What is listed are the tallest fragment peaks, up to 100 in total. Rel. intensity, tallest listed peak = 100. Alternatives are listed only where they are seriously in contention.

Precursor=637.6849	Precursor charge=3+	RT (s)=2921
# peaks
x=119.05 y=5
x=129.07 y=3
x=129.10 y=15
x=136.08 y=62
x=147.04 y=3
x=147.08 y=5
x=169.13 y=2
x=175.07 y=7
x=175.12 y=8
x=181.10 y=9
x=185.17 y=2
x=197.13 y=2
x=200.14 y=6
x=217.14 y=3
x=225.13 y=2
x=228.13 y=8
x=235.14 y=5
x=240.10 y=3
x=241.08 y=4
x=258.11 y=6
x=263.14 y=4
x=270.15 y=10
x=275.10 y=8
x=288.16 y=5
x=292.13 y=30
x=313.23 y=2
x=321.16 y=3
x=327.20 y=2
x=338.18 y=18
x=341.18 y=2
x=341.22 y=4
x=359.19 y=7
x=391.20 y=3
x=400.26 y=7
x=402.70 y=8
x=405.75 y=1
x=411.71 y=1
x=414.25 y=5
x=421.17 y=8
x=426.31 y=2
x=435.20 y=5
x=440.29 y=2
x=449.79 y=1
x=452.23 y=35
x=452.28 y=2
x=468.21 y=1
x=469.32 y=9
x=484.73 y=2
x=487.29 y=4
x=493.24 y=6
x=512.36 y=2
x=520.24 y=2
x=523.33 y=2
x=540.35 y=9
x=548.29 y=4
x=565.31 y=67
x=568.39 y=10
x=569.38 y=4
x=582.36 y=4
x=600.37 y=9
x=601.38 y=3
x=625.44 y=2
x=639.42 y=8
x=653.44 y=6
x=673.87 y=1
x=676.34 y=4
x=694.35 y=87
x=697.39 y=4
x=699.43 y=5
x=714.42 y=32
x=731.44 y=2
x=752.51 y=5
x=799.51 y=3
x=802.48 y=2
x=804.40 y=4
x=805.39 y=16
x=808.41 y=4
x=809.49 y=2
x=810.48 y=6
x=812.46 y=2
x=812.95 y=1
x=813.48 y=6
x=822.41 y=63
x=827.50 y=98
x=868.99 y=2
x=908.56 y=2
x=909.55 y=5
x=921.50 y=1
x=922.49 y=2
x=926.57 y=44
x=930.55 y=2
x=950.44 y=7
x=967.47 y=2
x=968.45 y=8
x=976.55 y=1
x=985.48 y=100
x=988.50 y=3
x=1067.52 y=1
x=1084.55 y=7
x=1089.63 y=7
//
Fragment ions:
* 175.12 = y1 +R
* 338.18 = y2 +Y
* 452.23 = y3 +N
* 565.31 = y4 +L
* 694.35 = y5 +E
* 822.41 = y6 +Q
* 411.71 = y6^2
* 985.48 = y7 +Y
* 493.24 = y7^2
* 1084.55 = y8 +V
* 868.99 = y14^2
* 175.07 = b2 +SS
* 288.16 = b3 +L
* 359.19 = b4 +A
* 487.29 = b5 +K
* 600.37 = b6 +I
* 714.42 = b7 +N
* 827.50 = b8 +I
* 414.25 = b8^2
* 926.57 = b9 +V
* 1089.63 = b10 +Y
* 673.87 = b12^2 +QE
* 321.16 = y2-NH3
* 435.20 = y3-NH3
* 548.29 = y4-NH3
* 676.34 = y5-H2O
* 804.40 = y6-H2O
* 805.39 = y6-NH3
* 402.70 = y6-H2O^2
* 967.47 = y7-H2O
* 968.45 = y7-NH3
* 484.73 = y7-NH3^2
* 1067.52 = y8-NH3
* 270.15 = b3-H2O
* 341.18 = b4-H2O
* 235.14 = b5-H2O^2
* 582.36 = b6-H2O
* 697.39 = b7-NH3
* 809.49 = b8-H2O
* 908.56 = b9-H2O
* 909.55 = b9-NH3
* 147.08 = a2
* 799.51 = a8
* 200.14 = int(AK)
* 228.13 = int(IN)
* 240.10 = int(QE-H2O)
* 258.11 = int(QE)
* 263.14 = int(VY)
* 292.13 = int(YQ)
* 313.23 = int(LAK)
* 327.20 = int(NIV)
* 341.22 = int(INI)
* 391.20 = int(VYQ)
* 400.26 = int(SLAK)
* 421.17 = int(YQE)
* 426.31 = int(LAKI)
* 440.29 = int(INIV)
* 469.32 = int(KINI)
* 520.24 = int(VYQE)
* 136.08 = imm Y
ID: SSLAKINIVYQELNYR - 0.99
Modified residues: none
Calculated monoisotopic mass: 1910.0262 Da
Precursor error: +3.5 ppm
Bonds covered: 14 of 15
Observed mass: 1910.033 Da

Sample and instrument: The sample under study is from Homo sapiens. Proteins were digested with trypsin. Fragmented by HCD.